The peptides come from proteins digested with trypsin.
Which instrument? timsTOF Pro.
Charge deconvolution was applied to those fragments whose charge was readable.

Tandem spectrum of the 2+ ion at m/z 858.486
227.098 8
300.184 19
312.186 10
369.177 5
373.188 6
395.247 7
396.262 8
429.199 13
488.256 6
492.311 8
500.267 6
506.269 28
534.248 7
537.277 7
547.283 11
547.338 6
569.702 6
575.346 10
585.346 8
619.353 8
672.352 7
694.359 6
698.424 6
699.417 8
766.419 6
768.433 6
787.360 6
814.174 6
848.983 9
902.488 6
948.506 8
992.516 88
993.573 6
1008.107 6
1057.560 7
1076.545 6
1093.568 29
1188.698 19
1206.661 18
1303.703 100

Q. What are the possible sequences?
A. VLSLPITPEFIPSFR, 99%

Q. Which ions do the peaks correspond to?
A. 1303.703: y11, 992.516: y8, 1093.568: y9, 506.269: y4, 1206.661: y10, 547.283: y9++, 619.353: y5, 492.311: b5-H2O, 766.419: y6, 1076.545: y9-NH3, 488.256: y4-H2O

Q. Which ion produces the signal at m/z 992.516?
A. m/z 992.516 is labelled y8, which refers to the last 8 residues (PEFIPSFR), charge 1+.

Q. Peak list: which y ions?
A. y4, y5, y6, y8, y9, y10 and y11.